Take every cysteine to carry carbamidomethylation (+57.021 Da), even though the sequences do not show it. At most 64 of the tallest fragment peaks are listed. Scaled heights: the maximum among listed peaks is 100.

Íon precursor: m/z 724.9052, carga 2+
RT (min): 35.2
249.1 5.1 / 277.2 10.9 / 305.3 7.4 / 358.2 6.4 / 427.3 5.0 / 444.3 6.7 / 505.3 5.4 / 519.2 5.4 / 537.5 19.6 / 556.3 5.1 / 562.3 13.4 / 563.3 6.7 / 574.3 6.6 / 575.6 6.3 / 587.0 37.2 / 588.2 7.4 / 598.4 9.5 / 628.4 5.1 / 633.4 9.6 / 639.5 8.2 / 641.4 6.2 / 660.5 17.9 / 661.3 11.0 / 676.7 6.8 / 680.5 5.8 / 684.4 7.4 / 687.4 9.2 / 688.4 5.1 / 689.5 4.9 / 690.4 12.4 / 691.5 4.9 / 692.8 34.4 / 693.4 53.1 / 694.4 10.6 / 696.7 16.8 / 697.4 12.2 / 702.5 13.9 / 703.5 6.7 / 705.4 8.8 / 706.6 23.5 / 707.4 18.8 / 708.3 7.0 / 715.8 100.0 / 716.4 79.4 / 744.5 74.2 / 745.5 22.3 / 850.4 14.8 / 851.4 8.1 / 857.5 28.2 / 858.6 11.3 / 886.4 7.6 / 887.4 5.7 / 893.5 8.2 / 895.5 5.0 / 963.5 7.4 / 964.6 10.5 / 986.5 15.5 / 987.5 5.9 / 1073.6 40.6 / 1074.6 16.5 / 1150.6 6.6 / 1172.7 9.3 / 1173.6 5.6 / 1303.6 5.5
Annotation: y3 +TGK 305.3; y5 +TI 519.2; y7 +PK 744.5; y8 +L 857.5; y9 +E 986.5; y10 +S 1073.6; y10 2+ 537.5; y11 +V 1172.7; y11 2+ 587.0; y12 2+ +F 660.5; b2 +EF 277.2; b6 705.4; b3-H2O 358.2; b5-H2O 574.3; b6-H2O 687.4; a2 249.1; precursor-H2O 2+ 715.8; b6-H2O 13C 688.4; y7 13C 745.5; y8 13C 858.6; y9 13C 987.5; y10 13C 1074.6; y11 13C 1173.6
Leading candidate: EFVSELPKTITGK
Confidence: 0.99
PTMs: none
Chemical formula: C66H109N15O21
Calculated mass: 1447.7922 Da
Precursor error: +2.5 ppm
Matched intensity: 48%
Bonds covered: 8 of 12
Observed mass: 1447.796 Da
Cleavage: one end was not made by the enzyme
Order taken from the database: P7-K8, T9-I10, T11-K13

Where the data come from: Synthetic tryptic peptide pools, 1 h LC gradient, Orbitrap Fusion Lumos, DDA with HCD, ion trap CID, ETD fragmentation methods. Experimental condition: run type: standard; material: synthetic tryptic peptide pool. Acquired with CID fragmentation. Expect fragment mass errors of up to 0.5 m/z. The sample consists of synthetic peptides.